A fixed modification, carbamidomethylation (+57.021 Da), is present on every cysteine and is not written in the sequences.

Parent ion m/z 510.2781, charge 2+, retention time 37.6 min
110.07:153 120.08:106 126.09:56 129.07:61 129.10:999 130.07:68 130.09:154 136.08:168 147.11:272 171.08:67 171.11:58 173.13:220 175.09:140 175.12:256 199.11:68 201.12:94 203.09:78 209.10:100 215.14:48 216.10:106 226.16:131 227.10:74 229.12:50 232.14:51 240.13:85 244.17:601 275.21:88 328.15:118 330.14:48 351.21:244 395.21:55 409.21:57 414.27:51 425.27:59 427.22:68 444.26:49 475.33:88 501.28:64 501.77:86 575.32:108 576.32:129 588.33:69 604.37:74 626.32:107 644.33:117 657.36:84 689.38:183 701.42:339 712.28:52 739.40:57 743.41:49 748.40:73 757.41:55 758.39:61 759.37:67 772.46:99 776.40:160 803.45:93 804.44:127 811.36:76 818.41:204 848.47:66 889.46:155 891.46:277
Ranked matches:
- KSFNEGLPK, 0.99
Formula: C46H74N12O14 | Precursor error: -3.0 ppm | Share of listed intensity explained: 41% | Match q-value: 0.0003 | From protein: Phosphoribosylformylglycinamidine synthase (A0A8R1WNH8) | Species: Bombyx mori | Precursor neutral mass: 1018.542 Da | Stretches of unproven order: N4-E5, G6-L7
Interpreted peaks: 147.11 = y1 | 244.17 = y2 | 414.27 = y4 | 657.36 = y6 | 804.44 = y7 | 891.46 = y8 | 776.40 = b7 | 129.10 = y1-H2O | 130.09 = y1-NH3 | 226.16 = y2-H2O | 199.11 = b2-NH3 | 758.39 = b7-H2O | 759.37 = b7-NH3 | 748.40 = a7 | 501.28 = precursor-H2O^2+ | 501.77 = precursor-NH3^2+ | 120.08 = immonium F
Further peaks fit a co-eluting peptide: MAETYLHR, charge 2, m/z 510.75; its peaks: 175.12 = y1 | 203.09 = b2 | 425.27 = y3 | 588.33 = y4 | 818.41 = y6 | 889.46 = y7

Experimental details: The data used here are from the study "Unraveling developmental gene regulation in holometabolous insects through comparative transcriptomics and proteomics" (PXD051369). Sample organism: Bombyx mori. Experimental condition: material: whole animal; time: pupa, day 3 post-pupation; stage: pupa. Protease: trypsin. For these measurements the instrument was Orbitrap Exploris 480 and fragmentation was done by HCD.